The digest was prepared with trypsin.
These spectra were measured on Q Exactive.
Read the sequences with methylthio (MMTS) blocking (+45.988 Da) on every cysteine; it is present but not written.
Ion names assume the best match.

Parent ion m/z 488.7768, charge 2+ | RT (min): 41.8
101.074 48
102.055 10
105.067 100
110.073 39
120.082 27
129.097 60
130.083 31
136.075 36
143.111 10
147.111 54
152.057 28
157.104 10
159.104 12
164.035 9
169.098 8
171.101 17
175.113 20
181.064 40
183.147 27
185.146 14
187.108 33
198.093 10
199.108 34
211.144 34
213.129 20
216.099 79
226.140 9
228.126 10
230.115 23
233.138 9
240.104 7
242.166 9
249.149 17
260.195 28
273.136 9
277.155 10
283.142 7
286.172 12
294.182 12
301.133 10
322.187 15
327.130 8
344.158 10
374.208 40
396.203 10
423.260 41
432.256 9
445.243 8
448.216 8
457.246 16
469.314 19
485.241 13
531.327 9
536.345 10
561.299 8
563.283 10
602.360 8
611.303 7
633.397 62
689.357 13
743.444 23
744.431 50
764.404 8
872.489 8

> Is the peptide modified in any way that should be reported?
No.

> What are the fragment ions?
147.111,y1
260.195,y2
423.260,y3
536.345,y4
633.397,y5
216.099,b2
344.158,b3
744.431,y6-NH3
872.489,y7-NH3
327.130,b3-NH3
374.208,internal-PIY
136.075,imm Y

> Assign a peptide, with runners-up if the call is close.
SQQPIYLK
Assignment confidence: high, 99%

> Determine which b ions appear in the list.
b2 and b3.